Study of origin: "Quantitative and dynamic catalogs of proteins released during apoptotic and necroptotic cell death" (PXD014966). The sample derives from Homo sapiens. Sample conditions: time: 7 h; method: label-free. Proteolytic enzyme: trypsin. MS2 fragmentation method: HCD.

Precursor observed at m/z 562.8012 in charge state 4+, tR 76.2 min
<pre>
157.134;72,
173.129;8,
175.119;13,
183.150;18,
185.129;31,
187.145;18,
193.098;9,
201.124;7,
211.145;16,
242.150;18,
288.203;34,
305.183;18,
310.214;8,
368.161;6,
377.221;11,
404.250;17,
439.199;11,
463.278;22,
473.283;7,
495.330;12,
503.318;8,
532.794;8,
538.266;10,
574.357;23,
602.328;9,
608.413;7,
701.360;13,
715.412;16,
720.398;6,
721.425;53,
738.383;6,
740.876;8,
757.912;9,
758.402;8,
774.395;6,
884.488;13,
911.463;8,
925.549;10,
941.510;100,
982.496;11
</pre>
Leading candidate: [+57.0215]-KPLVLC[+57.0215]GDLNVAHEEIDLR
Match probability: 0.35
Observed mass: 2247.176 Da
Peak annotations:
175.12,y1
288.20,y2
495.33,b4
608.41,b5
740.88,y13^2
774.40,y6
911.46,y7
982.50,y8